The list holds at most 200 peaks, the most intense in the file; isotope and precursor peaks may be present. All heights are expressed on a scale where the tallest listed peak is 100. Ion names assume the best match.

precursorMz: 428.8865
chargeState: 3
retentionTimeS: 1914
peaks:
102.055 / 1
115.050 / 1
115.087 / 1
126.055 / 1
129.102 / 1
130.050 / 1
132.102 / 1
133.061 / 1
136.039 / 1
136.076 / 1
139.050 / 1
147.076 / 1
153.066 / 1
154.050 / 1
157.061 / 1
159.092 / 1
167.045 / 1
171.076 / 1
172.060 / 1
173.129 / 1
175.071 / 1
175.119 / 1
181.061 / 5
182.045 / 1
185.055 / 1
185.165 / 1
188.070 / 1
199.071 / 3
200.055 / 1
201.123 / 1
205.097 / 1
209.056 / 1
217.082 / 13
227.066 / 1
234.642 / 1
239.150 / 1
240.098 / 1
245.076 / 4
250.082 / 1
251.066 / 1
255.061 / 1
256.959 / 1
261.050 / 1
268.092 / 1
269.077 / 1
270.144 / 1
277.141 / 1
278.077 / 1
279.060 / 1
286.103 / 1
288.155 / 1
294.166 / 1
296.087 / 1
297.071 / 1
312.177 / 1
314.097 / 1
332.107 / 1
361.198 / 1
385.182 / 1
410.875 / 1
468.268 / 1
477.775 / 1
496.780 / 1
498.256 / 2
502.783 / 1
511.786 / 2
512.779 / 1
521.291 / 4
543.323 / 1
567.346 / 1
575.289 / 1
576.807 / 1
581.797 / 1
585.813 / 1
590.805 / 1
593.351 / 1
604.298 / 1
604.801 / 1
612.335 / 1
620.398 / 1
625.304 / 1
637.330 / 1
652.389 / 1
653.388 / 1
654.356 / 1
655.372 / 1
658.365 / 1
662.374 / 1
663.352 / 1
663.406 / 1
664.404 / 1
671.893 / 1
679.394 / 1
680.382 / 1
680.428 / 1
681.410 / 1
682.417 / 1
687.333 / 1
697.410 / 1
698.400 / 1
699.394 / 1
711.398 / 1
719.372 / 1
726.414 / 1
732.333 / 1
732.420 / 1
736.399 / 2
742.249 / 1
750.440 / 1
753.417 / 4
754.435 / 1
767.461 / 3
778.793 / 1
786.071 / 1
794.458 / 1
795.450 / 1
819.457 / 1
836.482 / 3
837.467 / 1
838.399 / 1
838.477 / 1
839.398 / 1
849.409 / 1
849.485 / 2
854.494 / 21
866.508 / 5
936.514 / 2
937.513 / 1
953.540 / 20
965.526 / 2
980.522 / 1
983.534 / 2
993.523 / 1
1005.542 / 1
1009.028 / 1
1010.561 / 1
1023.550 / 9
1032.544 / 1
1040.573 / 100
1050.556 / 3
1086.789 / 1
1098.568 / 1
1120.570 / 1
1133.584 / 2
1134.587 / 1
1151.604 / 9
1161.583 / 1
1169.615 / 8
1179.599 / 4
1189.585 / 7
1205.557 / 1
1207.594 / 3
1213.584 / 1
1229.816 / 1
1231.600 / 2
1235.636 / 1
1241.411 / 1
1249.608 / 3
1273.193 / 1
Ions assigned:
  205.097 y1
  361.198 y2
  498.256 y3
  654.356 y4
  753.417 y5
  866.508 y6
  953.540 y7
  1040.573 y8
  1169.615 y9
  245.076 b2
  332.107 b3
  637.330 y4-NH3
  736.399 y5-NH3
  849.485 y6-NH3
  936.514 y7-NH3
  468.268 y7-H2O++
  1023.550 y8-NH3
  511.786 y8-H2O++
  1151.604 y9-H2O
  227.066 b2-H2O
  314.097 b3-H2O
  217.082 a2
  147.076 internal SS-CO
  157.061 internal SS-H2O
  173.129 internal SL-CO
  175.071 internal SS
  201.123 internal SL
  270.144 internal SSL-H2O
  288.155 internal SSL
  294.166 internal RH
  102.055 immonium E
  159.092 immonium W
  937.513 y7-NH3 isotope
Proposed peptide: DESSLVRHRW
ID confidence: near certain
Could also be: nothing close
PTMs: none; Theoretical neutral mass: 1283.6371 Da; Precursor error: +0.5 ppm; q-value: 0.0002; Organism: Homo sapiens; Neutral mass: 1283.638 Da

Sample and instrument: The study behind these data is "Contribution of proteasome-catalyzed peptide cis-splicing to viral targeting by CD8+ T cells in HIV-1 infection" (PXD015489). Sample organism: Homo sapiens. Conditions of this sample: strain: C8166; material: T cell line cells; treatment: HIV-1 IIIB infection; extract: HLA class I-bound peptides (W6/32 immunoprecipitation). Take into account that no protease digestion was applied to these peptides. Source instrument: Orbitrap Fusion Lumos.